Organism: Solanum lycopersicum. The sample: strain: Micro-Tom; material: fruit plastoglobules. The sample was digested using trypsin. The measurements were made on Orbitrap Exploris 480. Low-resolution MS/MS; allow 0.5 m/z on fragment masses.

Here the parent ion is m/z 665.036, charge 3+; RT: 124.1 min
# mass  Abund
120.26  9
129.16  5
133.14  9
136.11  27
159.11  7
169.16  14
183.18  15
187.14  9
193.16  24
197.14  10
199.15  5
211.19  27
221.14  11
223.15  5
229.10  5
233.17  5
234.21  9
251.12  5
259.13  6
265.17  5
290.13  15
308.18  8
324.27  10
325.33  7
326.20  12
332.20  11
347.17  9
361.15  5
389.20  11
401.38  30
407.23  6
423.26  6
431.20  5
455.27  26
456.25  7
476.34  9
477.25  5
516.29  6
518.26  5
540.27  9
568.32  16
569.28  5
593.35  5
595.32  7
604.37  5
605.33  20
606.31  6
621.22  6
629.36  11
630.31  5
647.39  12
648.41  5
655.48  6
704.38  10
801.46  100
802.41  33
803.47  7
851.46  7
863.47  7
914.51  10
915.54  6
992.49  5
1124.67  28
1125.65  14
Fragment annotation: 234.21 y2 +SK, 347.17 y3 +I, 476.34 y4 +E, 605.33 y5 +E, 704.38 y6 +V, 801.46 y7 +P, 401.38 y7²⁺, 914.51 y8 +I, 1124.67 y10 +PL, 221.14 b2 +GY, 308.18 b3 +S, 407.23 b4 +V, 593.35 b6 +VS, 540.27 b10²⁺, 129.16 y1-H2O, 290.13 b3-H2O, 389.20 b4-H2O, 851.46 b8-H2O, 193.16 a2, 136.11 Y immonium, 606.31 y5 13C, 802.41 y7 13C, 915.54 y8 13C, 1125.65 y10 13C
Possible peptides:
1) GYSVVSYIPLIPVEEISK [0.99]
Elemental formula: C94H149N19O28 | Monoisotopic mass: 1992.0819 Da | Bonds covered: 12 of 17 | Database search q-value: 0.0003 | Organism: Solanum lycopersicum | Neutral mass: 1992.086 Da | Residues the ladder does not order: G1-Y2, V5-S6, Y7-I8, P9-L10, S17-K18